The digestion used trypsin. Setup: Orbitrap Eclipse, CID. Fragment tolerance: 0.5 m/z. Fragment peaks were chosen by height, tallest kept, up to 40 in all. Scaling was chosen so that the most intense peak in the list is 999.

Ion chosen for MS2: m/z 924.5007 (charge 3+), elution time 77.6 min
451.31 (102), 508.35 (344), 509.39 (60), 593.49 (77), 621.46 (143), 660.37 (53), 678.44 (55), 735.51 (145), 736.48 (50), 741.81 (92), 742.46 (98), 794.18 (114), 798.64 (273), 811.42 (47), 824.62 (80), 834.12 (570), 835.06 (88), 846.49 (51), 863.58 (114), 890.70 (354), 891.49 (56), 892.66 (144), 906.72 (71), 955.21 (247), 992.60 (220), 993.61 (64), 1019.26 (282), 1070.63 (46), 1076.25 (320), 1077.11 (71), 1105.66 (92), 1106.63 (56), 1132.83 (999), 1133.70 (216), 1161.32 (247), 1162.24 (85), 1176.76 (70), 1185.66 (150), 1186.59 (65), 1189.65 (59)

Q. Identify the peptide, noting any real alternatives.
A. (+304.21)-HPDVSMVDPEALAIEQNLGK(+304.21)
Est. probability: 0.99

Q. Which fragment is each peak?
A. y1 (451.31), y2 (508.35), y2 isotope (509.39), b8 2+ (593.49), y3 (621.46), y4 (735.51), b11 2+ (741.81), y12 2+ (794.18), b12 2+ (798.64), b13 2+ (834.12), y5-NH3 (846.49), y5 (863.58), b14 2+ (890.70), b15 2+ (955.21), y6 (992.60), y6 isotope (993.61), b16 2+ (1019.26), b7 (1070.63), b17 2+ (1076.25), y7 (1105.66), y7 isotope (1106.63), b18 2+ (1132.83), b19 2+ (1161.32), y8 (1176.76), b8 (1185.66), b8 isotope (1186.59)

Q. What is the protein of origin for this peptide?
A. Microtubule-associated protein 1B (MAP1B, P46821), residues 2214 to 2233.

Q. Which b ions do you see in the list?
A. b7, b8, b11, b12, b13, b14, b15, b16, b17, b18 and b19.

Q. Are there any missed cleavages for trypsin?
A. No site was missed.

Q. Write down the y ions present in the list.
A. y1, y2, y3, y4, y5, y6, y7, y8 and y12.